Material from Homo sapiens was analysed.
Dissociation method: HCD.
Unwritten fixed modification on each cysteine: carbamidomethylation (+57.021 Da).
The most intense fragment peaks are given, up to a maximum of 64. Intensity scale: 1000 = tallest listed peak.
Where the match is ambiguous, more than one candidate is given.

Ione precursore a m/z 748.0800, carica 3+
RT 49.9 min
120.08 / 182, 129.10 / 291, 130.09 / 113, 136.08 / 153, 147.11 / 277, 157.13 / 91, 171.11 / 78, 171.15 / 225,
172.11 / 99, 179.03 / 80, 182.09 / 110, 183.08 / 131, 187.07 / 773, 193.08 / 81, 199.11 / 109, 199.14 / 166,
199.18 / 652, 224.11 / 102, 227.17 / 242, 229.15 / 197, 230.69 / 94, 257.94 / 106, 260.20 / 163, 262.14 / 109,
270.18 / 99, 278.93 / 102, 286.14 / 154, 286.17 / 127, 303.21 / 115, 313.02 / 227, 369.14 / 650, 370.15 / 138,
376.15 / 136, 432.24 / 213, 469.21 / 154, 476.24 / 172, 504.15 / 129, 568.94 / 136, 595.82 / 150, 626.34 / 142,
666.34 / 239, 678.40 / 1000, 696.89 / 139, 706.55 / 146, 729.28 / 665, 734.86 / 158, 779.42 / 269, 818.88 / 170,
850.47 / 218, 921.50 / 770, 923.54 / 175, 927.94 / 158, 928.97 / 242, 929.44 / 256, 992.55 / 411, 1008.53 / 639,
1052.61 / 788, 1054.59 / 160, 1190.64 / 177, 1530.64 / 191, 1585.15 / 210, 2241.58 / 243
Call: LN(+0.98)VLRVINEPTAAALAYGLDK, 0.65; or LNVLRVIN(+0.98)EPTAAALAYGLDK, 0.25
From protein: Stress-70 protein, mitochondrial (HSPA9, P38646) | Residues: 214-234 | Measured neutral mass: 2241.218 Da
Interpreted peaks under the best match:
129.10  y1-H2O
130.09  y1-NH3
136.08  imm(Y)
147.11  y1
262.14  y2
286.14  internal-GLD
432.24  y4
595.82  y12 2+
666.34  y6
696.89  b13 2+
779.42  y7
850.47  y8
921.50  y9
1052.61  b9
1190.64  y12